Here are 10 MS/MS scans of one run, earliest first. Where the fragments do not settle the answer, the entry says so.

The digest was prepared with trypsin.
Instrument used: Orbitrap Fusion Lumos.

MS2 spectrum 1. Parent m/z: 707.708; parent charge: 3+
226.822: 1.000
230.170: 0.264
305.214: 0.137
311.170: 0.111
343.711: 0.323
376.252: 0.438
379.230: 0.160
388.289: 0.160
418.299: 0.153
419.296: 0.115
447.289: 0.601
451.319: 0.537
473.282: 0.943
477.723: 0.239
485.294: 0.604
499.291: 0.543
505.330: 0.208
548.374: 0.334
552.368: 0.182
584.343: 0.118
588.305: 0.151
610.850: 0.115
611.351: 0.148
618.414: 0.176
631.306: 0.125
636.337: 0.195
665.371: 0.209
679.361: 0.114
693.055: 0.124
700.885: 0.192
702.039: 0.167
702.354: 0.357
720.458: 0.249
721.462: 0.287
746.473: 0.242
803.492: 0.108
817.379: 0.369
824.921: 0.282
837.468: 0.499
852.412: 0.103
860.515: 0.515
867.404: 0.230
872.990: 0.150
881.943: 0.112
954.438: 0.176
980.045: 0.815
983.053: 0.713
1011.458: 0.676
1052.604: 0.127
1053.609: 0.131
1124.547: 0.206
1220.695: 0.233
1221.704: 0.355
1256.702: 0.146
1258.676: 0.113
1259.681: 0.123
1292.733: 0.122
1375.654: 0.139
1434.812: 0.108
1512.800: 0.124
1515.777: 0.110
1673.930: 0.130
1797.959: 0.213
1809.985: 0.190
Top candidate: (+304.21)-LSIQGGHLGHDNN(+0.98)GGIAR
Probability correct: 99%
Alternative assignments: none close
Annotation:
* 473.282 = y5
* 1011.458 = y10
* 499.291 = b7²⁺
* 860.515 = b6
* 817.379 = y8
* 702.354 = y7
* 824.921 = b13²⁺
* 746.473 = b4
* 477.723 = y9²⁺
* 505.330 = b2
* 1124.547 = y11
* 618.414 = b3
* 954.438 = y9
* 702.039 = prec-NH3³⁺
* 418.299 = b1
* 588.305 = y6
* 1375.654 = y14
* 305.214 = cleaved tag
* 631.306 = y12²⁺
* 584.343 = b9²⁺
* 881.943 = b15²⁺
* 803.492 = b5
* 852.412 = y17²⁺

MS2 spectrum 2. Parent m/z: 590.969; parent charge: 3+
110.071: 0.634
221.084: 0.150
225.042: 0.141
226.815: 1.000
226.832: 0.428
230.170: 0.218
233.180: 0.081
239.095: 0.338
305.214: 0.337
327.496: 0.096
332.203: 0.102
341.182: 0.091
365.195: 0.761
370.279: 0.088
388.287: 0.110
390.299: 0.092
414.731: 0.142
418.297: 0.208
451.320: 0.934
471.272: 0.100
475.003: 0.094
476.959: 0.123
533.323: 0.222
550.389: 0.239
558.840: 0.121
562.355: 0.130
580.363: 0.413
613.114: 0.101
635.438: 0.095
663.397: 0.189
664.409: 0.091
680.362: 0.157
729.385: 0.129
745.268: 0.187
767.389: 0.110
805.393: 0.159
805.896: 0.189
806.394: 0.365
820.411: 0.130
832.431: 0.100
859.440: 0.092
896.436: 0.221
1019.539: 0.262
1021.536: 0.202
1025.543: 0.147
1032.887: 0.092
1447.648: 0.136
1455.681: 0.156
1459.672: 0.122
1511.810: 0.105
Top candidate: (+304.21)-IDM(+15.99)SEYMEK(+304.21) via the M+1 peak
Probability correct: 99%
Alternative assignments: none close
Annotation:
* 451.320 = y1
* 580.363 = y2
* 305.214 = cleaved tag
* 533.323 = b2
* 896.436 = b5
* 418.297 = b1
* 680.362 = b3
* 562.355 = y2-H2O
* 767.389 = b4

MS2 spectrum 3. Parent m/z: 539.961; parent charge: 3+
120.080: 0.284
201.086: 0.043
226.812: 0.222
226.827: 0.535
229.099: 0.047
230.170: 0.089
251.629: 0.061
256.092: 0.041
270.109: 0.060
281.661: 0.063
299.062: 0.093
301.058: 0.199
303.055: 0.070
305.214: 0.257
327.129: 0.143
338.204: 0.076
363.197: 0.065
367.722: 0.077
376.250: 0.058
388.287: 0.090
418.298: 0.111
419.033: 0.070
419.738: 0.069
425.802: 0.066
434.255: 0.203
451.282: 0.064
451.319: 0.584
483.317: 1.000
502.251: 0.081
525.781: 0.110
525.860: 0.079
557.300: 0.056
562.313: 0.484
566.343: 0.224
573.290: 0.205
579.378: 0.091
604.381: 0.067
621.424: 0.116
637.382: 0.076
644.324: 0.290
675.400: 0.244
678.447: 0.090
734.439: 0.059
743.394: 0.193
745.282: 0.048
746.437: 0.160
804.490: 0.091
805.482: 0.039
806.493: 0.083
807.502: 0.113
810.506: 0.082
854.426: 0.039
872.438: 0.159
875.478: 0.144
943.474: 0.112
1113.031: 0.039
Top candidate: (+304.21)-EQLAEVAAHW(+3.99)R
Probability correct: 85%
Alternative assignments: none close
Annotation:
* 562.313 = b2
* 644.324 = y5
* 305.214 = cleaved tag
* 675.400 = b3
* 573.290 = y4
* 434.255 = b1
* 743.394 = y6
* 746.437 = b4
* 872.438 = y7
* 875.478 = b5
* 943.474 = y8
* 502.251 = y3
* 251.629 = y3²⁺
* 854.426 = y7-H2O

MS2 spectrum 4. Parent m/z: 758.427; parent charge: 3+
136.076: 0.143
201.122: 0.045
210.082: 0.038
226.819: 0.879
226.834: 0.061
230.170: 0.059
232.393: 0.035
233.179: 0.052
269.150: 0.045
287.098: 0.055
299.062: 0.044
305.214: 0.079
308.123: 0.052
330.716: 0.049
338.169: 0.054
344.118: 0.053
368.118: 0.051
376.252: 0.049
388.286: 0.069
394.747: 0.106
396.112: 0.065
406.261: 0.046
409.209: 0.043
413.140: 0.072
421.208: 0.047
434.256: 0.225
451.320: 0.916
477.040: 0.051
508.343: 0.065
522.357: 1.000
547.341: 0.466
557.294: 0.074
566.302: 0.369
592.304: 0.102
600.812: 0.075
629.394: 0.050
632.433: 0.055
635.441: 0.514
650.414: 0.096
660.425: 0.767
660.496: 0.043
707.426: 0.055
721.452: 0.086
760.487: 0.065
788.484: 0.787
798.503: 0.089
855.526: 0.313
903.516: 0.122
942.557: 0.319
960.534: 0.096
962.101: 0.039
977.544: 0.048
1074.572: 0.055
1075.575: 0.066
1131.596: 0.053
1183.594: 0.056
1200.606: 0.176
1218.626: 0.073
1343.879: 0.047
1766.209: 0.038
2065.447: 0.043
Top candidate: (+304.21)-EIIQN(+0.98)GNGSISGYLAK(+304.21)
Probability correct: 99%
Alternative assignments: none close
Annotation:
* 522.357 = y2
* 451.320 = y1
* 788.484 = b4
* 660.425 = b3
* 635.441 = y3
* 547.341 = b2
* 942.557 = y6
* 855.526 = y5
* 434.256 = b1
* 136.076 = Y immonium
* 903.516 = b5
* 960.534 = b6
* 798.503 = y4
* 305.214 = cleaved tag
* 1218.626 = b9
* 1075.575 = b7 iso1
* 760.487 = a4
* 632.433 = a3
* 1074.572 = b7
* 287.098 = int N(+0.98)GN
* 344.118 = int N(+0.98)GNG
* 1131.596 = b8
* 308.123 = int SGY
* 421.208 = int ISGY
* 406.261 = a1
* 201.122 = int SI

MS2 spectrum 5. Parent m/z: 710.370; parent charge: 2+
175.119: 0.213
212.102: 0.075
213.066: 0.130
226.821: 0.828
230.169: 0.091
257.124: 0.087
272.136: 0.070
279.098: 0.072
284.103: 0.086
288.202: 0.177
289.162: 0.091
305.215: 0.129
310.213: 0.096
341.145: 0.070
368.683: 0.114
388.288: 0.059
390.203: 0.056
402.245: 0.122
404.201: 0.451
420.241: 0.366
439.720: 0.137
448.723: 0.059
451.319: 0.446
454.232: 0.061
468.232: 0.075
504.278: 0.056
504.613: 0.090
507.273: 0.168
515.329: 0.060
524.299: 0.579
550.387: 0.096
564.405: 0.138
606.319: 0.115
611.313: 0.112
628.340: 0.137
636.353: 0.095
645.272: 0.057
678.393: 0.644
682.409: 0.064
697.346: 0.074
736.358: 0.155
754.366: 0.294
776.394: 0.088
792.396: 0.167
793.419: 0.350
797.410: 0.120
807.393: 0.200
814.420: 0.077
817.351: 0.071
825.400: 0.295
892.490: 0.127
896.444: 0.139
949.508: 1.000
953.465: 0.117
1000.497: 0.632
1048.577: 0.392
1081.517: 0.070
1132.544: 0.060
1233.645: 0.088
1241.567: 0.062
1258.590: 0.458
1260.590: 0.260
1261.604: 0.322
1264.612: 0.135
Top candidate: (+304.21)-DWWPNQ(+0.98)LR
Probability correct: 90%
Alternative assignments: (+304.21)-DWWPN(+0.98)QLR (5%)
Annotation (first sequence):
* 1000.497 = y7
* 420.241 = b1
* 175.119 = y1
* 288.202 = y2
* 792.396 = b3
* 628.340 = y5
* 305.215 = cleaved tag
* 606.319 = b2
* 611.313 = y5-NH3
* 814.420 = y6
* 1132.544 = b6

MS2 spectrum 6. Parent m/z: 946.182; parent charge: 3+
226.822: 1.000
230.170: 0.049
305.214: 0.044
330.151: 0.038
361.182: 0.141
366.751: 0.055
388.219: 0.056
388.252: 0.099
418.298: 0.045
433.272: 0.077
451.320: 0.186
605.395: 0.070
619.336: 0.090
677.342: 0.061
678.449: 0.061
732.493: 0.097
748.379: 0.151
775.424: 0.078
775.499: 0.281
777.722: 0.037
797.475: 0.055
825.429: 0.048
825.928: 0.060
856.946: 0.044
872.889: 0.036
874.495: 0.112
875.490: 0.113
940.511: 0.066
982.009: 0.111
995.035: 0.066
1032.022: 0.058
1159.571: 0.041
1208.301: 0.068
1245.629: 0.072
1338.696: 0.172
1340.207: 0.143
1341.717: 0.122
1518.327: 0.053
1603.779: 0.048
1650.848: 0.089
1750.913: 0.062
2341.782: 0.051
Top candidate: (+304.21)-QADGVVIVTPEYNYSVPGGLK(+304.21), carrying a sodium ion in place of a proton (+21.982 Da) at an undetermined site
Probability correct: 40%
Alternative assignments: none close
Annotation:
* 775.499 = y5
* 451.320 = y1
* 874.495 = b6
* 388.252 = y5²⁺
* 619.336 = b3
* 775.424 = b5
* 433.272 = b1
* 940.511 = prec-NH3³⁺
* 1750.913 = y13
* 678.449 = y4
* 825.928 = y12²⁺ iso1
* 825.429 = y12²⁺
* 305.214 = cleaved tag

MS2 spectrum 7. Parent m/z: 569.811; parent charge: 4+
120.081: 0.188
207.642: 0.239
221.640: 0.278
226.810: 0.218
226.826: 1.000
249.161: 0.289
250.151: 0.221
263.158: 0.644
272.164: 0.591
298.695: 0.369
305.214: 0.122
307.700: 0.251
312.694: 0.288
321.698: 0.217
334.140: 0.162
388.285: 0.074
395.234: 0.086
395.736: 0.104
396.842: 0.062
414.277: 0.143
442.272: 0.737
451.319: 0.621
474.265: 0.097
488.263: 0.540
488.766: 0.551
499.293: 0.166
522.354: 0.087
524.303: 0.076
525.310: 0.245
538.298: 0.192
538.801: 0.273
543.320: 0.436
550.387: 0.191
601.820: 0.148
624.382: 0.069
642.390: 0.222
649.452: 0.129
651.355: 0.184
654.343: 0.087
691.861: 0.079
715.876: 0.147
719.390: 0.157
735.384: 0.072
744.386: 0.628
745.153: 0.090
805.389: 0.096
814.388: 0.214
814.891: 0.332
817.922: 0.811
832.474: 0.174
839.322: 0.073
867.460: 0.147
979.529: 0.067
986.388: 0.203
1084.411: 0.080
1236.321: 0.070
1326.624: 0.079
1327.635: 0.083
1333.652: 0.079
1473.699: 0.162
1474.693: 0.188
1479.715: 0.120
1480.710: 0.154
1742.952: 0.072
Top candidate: (+304.21)-HTVFGEVVEGMDVVK(+304.21) and a sodium ion in place of a proton (+21.982 Da), position not fixed by the fragments
Probability correct: 90%
Alternative assignments: none close
Annotation:
* 817.922 = y12²⁺
* 442.272 = b1
* 263.158 = b2-H2O²⁺
* 744.386 = y11²⁺
* 451.319 = y1
* 272.164 = b2²⁺
* 488.766 = b6²⁺ iso1
* 488.263 = b6²⁺
* 543.320 = b2
* 814.891 = b12²⁺ iso1
* 312.694 = b3-H2O²⁺
* 221.640 = b1²⁺
* 525.310 = b2-H2O
* 642.390 = b3
* 321.698 = b3²⁺
* 814.388 = b12²⁺
* 550.387 = y2
* 120.081 = F immonium
* 651.355 = y9²⁺
* 334.140 = int FGE
* 601.820 = y8²⁺
* 715.876 = y10²⁺
* 867.460 = y13²⁺
* 414.277 = a1
* 649.452 = y3
* 305.214 = cleaved tag
* 805.389 = b12-H2O²⁺
* 395.234 = b4²⁺
* 735.384 = y11-H2O²⁺
* 624.382 = b3-H2O

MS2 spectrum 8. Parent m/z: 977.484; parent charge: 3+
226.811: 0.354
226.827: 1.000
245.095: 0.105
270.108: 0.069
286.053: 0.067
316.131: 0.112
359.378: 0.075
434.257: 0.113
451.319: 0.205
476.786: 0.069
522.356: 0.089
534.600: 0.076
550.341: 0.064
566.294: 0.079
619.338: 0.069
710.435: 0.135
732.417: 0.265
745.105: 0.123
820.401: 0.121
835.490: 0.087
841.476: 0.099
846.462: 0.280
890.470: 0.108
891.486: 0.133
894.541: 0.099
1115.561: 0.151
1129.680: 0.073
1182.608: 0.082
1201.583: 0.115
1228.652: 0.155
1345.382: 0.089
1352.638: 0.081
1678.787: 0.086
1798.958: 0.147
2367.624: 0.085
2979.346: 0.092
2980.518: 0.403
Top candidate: (+304.21)-ENALNPGDLPM(+15.99)AWGN(+0.98)GMMSTAK(+304.21)
Probability correct: 90%
Alternative assignments: none close
Annotation:
* 846.462 = b5
* 732.417 = b4
* 451.319 = y1
* 1228.652 = b9
* 1115.561 = b8
* 710.435 = y4
* 1201.583 = y9
* 434.257 = b1
* 316.131 = int PM(+15.99)A
* 841.476 = y5
* 522.356 = y2
* 270.108 = int PGD
* 619.338 = b3

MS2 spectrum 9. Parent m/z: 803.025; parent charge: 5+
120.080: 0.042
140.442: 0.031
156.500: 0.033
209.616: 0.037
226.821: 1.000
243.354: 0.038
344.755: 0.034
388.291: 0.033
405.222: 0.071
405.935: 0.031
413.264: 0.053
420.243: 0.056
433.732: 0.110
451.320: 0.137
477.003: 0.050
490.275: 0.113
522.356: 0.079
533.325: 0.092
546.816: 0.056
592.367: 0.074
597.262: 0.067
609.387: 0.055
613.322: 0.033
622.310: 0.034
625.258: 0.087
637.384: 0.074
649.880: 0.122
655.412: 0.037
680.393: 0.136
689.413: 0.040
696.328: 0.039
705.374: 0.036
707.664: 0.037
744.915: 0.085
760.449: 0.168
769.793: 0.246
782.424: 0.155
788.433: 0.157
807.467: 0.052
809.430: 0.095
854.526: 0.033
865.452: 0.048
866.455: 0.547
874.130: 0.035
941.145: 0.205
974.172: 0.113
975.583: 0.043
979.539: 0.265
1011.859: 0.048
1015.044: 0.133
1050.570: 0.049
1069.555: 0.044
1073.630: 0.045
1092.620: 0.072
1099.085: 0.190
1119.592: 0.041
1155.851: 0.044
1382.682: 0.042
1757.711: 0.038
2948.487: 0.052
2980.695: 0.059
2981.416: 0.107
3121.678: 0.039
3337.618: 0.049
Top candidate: (+304.21)-DLFEGLLVSDLDGHPAPGVAESWDNK(+304.21)DAK(+304.21) via the M+3 peak
Probability correct: 75%
Alternative assignments: (+304.21)-DLFEGLLVSDLDGHPAPGVAESWDN(+0.98)K(+304.21)DAK(+304.21) via the M+2 peak (15%)
Annotation (first sequence):
* 866.455 = b5
* 979.539 = b6
* 451.320 = y1
* 680.393 = b3
* 649.880 = y6²⁺
* 809.430 = b4
* 533.325 = b2
* 522.356 = y2
* 592.367 = y5²⁺
* 637.384 = y3
* 1092.620 = b7
* 420.243 = b1
* 1069.555 = b18²⁺
* 120.080 = F immonium

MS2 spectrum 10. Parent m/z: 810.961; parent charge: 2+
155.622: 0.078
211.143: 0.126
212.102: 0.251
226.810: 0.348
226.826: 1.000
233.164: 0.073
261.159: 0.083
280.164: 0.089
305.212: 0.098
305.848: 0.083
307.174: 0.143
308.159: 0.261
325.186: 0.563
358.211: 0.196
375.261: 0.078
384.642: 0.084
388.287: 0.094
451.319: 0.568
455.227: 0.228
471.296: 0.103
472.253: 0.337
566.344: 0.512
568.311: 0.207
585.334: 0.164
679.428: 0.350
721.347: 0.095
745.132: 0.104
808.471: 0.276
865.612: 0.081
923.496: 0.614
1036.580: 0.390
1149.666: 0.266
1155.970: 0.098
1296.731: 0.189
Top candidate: NPLFLLDEIDK(+304.21)
Probability correct: 99%
Alternative assignments: none close
Annotation:
* 923.496 = y5
* 451.319 = y1
* 325.186 = b3
* 566.344 = y2
* 1036.580 = y6
* 679.428 = y3
* 472.253 = b4
* 808.471 = y4
* 1149.666 = y7
* 308.159 = b3-NH3
* 212.102 = b2
* 455.227 = b4-NH3
* 568.311 = b5-NH3
* 358.211 = int PLF
* 1296.731 = y8
* 585.334 = b5
* 307.174 = b3-H2O
* 211.143 = int PL
* 471.296 = int PLFL
* 305.212 = cleaved tag
* 261.159 = int LF
* 233.164 = int LF-CO